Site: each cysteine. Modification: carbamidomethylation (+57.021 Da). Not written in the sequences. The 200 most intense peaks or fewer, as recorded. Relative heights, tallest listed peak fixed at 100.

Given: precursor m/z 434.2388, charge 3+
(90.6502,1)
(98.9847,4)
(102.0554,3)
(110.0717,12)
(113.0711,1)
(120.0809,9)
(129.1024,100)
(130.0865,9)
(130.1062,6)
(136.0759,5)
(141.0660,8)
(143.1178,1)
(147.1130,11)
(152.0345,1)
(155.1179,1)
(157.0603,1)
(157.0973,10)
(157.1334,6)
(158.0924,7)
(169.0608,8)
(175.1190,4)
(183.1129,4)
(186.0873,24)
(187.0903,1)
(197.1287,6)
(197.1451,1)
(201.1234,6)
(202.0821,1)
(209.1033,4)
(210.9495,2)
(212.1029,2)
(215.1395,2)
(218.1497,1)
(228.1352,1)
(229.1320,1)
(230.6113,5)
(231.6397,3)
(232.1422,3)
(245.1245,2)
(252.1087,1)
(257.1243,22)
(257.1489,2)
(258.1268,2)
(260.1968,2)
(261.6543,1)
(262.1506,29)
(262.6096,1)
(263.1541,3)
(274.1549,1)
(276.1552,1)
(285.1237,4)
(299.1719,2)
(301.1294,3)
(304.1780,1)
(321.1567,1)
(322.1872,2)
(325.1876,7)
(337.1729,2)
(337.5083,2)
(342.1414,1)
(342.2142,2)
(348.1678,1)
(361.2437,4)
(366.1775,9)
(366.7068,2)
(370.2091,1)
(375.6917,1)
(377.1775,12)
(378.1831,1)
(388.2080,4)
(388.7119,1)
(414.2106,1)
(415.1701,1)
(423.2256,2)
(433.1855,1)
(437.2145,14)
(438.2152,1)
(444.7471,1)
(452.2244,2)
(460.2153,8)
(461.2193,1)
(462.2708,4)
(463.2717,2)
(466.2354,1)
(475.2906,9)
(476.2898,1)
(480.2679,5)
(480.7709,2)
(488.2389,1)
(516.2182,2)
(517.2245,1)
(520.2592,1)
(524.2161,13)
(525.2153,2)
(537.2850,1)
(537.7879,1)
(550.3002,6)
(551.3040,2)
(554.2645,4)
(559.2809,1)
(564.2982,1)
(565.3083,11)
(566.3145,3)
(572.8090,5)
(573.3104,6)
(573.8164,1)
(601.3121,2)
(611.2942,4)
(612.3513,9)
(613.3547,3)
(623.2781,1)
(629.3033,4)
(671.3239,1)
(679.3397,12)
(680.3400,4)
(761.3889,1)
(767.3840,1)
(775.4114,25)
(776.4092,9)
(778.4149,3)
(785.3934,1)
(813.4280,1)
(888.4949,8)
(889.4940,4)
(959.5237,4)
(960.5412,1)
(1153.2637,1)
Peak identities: immonium H at 110.0717; a2 at 129.1024; y1-NH3 at 130.0865; a2 isotope at 130.1062; immonium Y at 136.0759; y1 at 147.1130; b2 at 157.0973; AN-CO internal at 158.0924; AN internal at 186.0873; AN internal isotope at 187.0903; TI-H2O internal at 197.1287; TI internal at 215.1395; b3 at 228.1352; HN internal at 252.1087; ANA internal at 257.1243; ANA internal isotope at 258.1268; y2 at 260.1968; NAI internal at 299.1719; YH internal at 301.1294; y3 at 361.2437; ANAI internal at 370.2091; y6²⁺ at 388.2080; y6²⁺ isotope at 388.7119; IYH internal at 414.2106; YHN internal at 415.1701; y7²⁺ at 444.7471; y4 at 475.2906; y4 isotope at 476.2898; y8²⁺ at 480.2679; y8²⁺ isotope at 480.7709; YHNT internal at 516.2182; YHNT internal isotope at 517.2245; y9²⁺ at 537.2850; y9²⁺ isotope at 537.7879; y10-NH3²⁺ at 564.2982; y10²⁺ at 572.8090; y10²⁺ isotope at 573.3104; y10²⁺ 2nd isotope at 573.8164; y5 at 612.3513; y5 isotope at 613.3547; y6 at 775.4114; y6 isotope at 776.4092; y7 at 888.4949; y7 isotope at 889.4940; y8 at 959.5237
Best candidate: GVANAIYHNTIK
P(correct): 99%
Calculated monoisotopic mass: 1299.6935 Da
Precursor mass error: +0.8 ppm
Cleavages seen: 10 of 11
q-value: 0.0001
Precursor neutral mass: 1299.695 Da
Further peaks fit a co-eluting peptide: DIHALEVM[Oxidation]DSR (3+), giving y1 at 175.1190; y2 at 262.1506; b3 at 366.1775; y3 at 377.1775; b4 at 437.2145; y4 at 524.2161; b5 at 550.3002; y5 at 623.2781; b6 at 679.3397

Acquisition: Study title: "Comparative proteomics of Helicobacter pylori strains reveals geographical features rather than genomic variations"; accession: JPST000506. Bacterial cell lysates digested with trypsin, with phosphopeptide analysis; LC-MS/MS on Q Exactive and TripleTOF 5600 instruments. Conditions of this sample: organism: Helicobacter pylori. The digestion used trypsin.